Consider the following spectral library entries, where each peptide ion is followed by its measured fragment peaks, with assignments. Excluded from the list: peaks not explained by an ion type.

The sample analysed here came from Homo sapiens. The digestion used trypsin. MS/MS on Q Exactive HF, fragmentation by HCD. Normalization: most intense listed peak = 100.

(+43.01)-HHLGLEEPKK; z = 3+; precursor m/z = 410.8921
<pre>
129.103=100% (y1-H2O+)
130.087=28% (y1-NH3+)
147.113=29% (y1+)
153.077=16% (a1+)
181.072=16% (b1+)
186.635=16% (y3++)
242.150=16% (y4-H2O++)
257.197=9% (y2-H2O+)
275.208=16% (y2+)
306.671=18% (y5-H2O++)
318.132=40% (b2+)
354.251=10% (y3-H2O+)
372.262=87% (y3+)
483.296=41% (y4-H2O+)
488.238=37% (b4+)
501.301=11% (y4+)
601.318=12% (b5+)
612.340=21% (y5-H2O+)
630.349=35% (y5+)
800.454=14% (y7+)
</pre>
Estimated confidence: 90%

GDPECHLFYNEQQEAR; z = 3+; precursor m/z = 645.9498
<pre>
120.081=52% (Imm-F)
136.076=100% (Imm-Y)
145.061=29% (a2+)
173.056=36% (b2+)
175.119=46% (y1+)
227.103=17% (internal-PE)
241.078=20% (internal-CH)
244.094=15% (internal-NE)
246.157=80% (y2+)
251.151=14% (internal-HL)
278.114=13% (internal-YN)
375.200=54% (y3+)
467.172=51% (internal-PECH)
486.234=22% (y4-NH3+)
503.262=90% (y4+)
580.256=77% (internal-PECHL)
613.305=16% (y5-H2O+)
614.291=34% (y5-NH3+)
631.314=81% (y5+)
727.324=56% (internal-PECHLF)
742.355=20% (y6-H2O+)
743.333=14% (y6-NH3+)
752.302=19% (b7+)
760.363=60% (y6+)
825.370=13% (y13-NH3++)
873.882=17% (y14-NH3++)
874.397=69% (y7+)
882.398=16% (y14++)
899.380=21% (b8+)
1020.430=25% (y8-NH3+)
1037.462=49% (y8+)
1062.431=20% (b9+)
1167.500=20% (y9-NH3+)
1184.516=49% (y9+)
1297.633=15% (y10+)
</pre>
Estimated confidence: 99%